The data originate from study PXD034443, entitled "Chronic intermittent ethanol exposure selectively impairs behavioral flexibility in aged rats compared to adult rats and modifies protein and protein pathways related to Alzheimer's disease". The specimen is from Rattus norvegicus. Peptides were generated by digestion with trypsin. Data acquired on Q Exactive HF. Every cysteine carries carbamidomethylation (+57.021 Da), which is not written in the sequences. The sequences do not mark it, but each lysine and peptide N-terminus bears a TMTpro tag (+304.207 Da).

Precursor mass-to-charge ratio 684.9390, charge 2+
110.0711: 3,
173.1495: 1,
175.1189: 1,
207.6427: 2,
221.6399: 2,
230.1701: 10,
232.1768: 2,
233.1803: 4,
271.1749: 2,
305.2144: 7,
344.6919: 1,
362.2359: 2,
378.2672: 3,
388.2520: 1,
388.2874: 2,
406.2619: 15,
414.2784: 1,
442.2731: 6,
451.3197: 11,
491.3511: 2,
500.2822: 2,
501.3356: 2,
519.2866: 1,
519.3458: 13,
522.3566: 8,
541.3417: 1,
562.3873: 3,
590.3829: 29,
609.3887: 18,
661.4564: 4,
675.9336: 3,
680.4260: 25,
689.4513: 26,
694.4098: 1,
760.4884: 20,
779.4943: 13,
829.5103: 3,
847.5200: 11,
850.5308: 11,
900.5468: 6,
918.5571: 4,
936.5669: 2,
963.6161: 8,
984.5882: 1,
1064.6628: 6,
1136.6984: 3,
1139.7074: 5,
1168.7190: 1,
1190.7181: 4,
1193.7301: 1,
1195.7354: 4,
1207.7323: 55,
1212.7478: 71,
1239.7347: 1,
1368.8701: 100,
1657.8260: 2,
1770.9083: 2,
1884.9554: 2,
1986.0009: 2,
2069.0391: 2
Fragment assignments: 451.32 = y1; 522.36 = y2; 609.39 = y3; 680.43 = y4; 779.49 = y5; 850.53 = y6; 963.62 = y7; 406.26 = b1; 519.35 = b2; 590.38 = b3; 689.45 = b4; 760.49 = b5; 847.52 = b6; 918.56 = b7; 501.34 = b2-18; 829.51 = b6-18; 900.55 = b7-18; 378.27 = a1; 491.35 = a2; 562.39 = a3; 661.46 = a4; 675.93 = precursor-18(2+); 1368.87 = precursor; 305.21 = intact tag
Candidate: TLAVASAK, probability 99%
PTMs: only the fixed ones; Formula: C49[13C]14H111N11[15N]4O17; Precursor error: +0.1 ppm; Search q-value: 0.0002; From protein: Serine/threonine-protein kinase DCLK2 (Dclk2, Q5MPA9); Organism: Rattus norvegicus; Measured neutral mass: 1367.863 Da; Order not fixed by the main ion series: none